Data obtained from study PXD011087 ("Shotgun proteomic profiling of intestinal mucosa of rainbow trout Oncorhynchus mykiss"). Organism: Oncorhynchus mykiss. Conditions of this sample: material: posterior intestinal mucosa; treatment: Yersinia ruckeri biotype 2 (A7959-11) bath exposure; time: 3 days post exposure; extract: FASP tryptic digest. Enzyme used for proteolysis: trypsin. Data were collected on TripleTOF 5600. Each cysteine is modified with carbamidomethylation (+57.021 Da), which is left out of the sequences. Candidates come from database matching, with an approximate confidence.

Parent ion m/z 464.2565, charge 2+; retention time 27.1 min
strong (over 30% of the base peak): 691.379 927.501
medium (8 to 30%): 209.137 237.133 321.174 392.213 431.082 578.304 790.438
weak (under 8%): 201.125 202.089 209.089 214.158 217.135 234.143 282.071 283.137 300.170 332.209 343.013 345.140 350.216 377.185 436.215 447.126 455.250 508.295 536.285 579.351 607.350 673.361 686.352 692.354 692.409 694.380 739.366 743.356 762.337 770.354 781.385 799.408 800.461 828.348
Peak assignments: 234.143 is y2; 321.174 is y3; 392.213 is y4; 578.304 is y5; 691.379 is y6; 790.438 is y7; 237.133 is b2; 350.216 is b3; 536.285 is b4; 694.380 is b6; 781.385 is b7; 673.361 is y6-18; 332.209 is b3-18; 209.137 is a2; 455.250 is precursor-18^2; 927.501 is precursor; 300.170 is int. IW
Proposed peptide: HVIWASSK
ID confidence: 99%
Mass error: +1.1 ppm | Intensity explained: 76% | Cleavages seen: 7 of 7